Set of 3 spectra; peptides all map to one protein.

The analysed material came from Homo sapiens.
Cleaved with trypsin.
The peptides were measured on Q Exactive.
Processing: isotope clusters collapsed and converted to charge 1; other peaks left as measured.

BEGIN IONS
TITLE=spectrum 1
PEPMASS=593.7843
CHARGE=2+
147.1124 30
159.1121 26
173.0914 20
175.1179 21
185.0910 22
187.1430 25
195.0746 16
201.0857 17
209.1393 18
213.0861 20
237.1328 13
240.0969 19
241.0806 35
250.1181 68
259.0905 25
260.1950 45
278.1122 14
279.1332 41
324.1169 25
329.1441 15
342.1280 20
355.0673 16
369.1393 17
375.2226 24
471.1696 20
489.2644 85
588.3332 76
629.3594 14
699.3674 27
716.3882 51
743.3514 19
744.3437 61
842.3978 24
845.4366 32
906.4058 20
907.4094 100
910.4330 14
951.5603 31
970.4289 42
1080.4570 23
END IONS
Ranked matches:
1) (pyro)-QTEEQVNDLK (0.99)
Annotated peaks:
- y1, 147.11
- a2, 185.09
- b2-H2O, 195.07
- b2, 213.09
- internal EE-H2O, 241.08
- internal EE, 259.09
- y2, 260.20
- b3-H2O, 324.12
- internal VND, 329.14
- b3, 342.13
- y3, 375.22
- b4, 471.17
- y4, 489.26
- y5, 588.33
- y6-NH3, 699.37
- y6, 716.39
- y7, 845.44

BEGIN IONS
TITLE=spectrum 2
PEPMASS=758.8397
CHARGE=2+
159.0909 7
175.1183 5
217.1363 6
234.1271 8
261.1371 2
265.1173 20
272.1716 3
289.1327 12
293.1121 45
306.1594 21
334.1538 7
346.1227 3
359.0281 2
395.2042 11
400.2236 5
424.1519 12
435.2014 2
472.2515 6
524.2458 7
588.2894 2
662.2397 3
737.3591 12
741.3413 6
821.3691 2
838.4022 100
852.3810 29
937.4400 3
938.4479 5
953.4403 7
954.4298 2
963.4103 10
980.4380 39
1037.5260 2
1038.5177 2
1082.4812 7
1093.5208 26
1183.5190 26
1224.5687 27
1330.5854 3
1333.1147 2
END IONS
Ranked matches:
1) YEMLQDNVEGYR (0.99)
Annotated peaks:
- y1, 175.12
- a2, 265.12
- b2, 293.11
- y3, 395.20
- b3, 424.15
- y4, 524.25
- y6, 737.36
- y7, 852.38
- y8-NH3, 963.41
- y8, 980.44
- y9, 1093.52
- y10, 1224.57

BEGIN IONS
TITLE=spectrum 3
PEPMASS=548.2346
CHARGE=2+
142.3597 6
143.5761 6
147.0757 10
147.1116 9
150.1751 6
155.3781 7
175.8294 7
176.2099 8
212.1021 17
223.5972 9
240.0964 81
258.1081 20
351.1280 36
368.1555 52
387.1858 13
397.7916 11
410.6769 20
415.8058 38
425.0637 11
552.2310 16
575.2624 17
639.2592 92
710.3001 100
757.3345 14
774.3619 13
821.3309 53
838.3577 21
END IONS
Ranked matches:
1) EQQASM(ox)EEK (0.99)
Annotated peaks:
- y1, 147.11
- b2-H2O, 240.10
- b2, 258.11
- b3-H2O, 368.16
- y3-H2O, 387.19
- y7-H2O 2+, 410.68
- y4, 552.23
- y5-CH4SO, 575.26
- y5, 639.26
- y6, 710.30
- y7-CH4SO, 774.36
- y7-NH3, 821.33
- y7, 838.36

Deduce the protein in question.
Nucleoprotein TPR (TPR, P12270).